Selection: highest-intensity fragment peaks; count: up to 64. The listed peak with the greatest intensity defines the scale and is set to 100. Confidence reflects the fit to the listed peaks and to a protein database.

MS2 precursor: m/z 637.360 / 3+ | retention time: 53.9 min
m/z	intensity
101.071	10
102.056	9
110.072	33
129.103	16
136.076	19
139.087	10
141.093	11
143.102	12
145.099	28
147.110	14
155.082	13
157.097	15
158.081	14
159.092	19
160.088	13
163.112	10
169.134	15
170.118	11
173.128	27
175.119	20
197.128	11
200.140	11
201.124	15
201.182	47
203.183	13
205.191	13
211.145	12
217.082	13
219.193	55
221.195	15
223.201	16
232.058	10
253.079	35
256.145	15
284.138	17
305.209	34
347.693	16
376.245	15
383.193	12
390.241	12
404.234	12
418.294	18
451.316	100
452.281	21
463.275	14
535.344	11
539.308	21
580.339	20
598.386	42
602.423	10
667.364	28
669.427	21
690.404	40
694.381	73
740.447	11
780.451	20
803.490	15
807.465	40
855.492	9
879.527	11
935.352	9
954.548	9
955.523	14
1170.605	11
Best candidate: (+304.21)-FQNIFTDAAFK(+304.21)
Confidence: 99%
Modified residues: an iTRAQ 8-plex tag on the N-terminus and an iTRAQ 8-plex tag on K11
Explained intensity: 28%
Bond coverage: 10 of 10
Protein's organism: Penaeus vannamei
Precursor neutral mass: 1909.058 Da
Peak identities:
101.071	10	Q immonium
102.056	9	?
110.072	33	?
129.103	16	?
136.076	19	?
139.087	10	?
141.093	11	?
143.102	12	?
145.099	28	?
147.110	14	?
155.082	13	?
157.097	15	?
158.081	14	?
159.092	19	?
160.088	13	?
163.112	10	?
169.134	15	?
170.118	11	?
173.128	27	?
175.119	20	?
197.128	11	?
200.140	11	?
201.124	15	?
201.182	47	?
203.183	13	?
205.191	13	?
211.145	12	?
217.082	13	?
219.193	55	?
221.195	15	?
223.201	16	?
232.058	10	?
253.079	35	?
256.145	15	?
284.138	17	?
305.209	34	?
347.693	16	?
376.245	15	?
383.193	12	?
390.241	12	?
404.234	12	?
418.294	18	?
451.316	100	y1
452.281	21	b1
463.275	14	?
535.344	11	?
539.308	21	?
580.339	20	b2
598.386	42	y2
602.423	10	?
667.364	28	?
669.427	21	y3
690.404	40	?
694.381	73	b3
740.447	11	y4
780.451	20	?
803.490	15	?
807.465	40	b4
855.492	9	y5
879.527	11	?
935.352	9	?
954.548	9	b5
955.523	14	?
1170.605	11	b7

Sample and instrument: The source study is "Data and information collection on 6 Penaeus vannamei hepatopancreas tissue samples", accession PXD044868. The sample was obtained from Penaeus vannamei. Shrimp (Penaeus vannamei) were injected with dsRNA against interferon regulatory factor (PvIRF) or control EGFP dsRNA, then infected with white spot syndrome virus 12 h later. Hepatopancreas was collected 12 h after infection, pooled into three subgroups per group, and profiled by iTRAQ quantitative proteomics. The sample: material: hepatopancreas; treatment: white spot syndrome virus infection; time: 12 h post infection. Digestion protease: trypsin. Acquisition instrument: Q Exactive HF.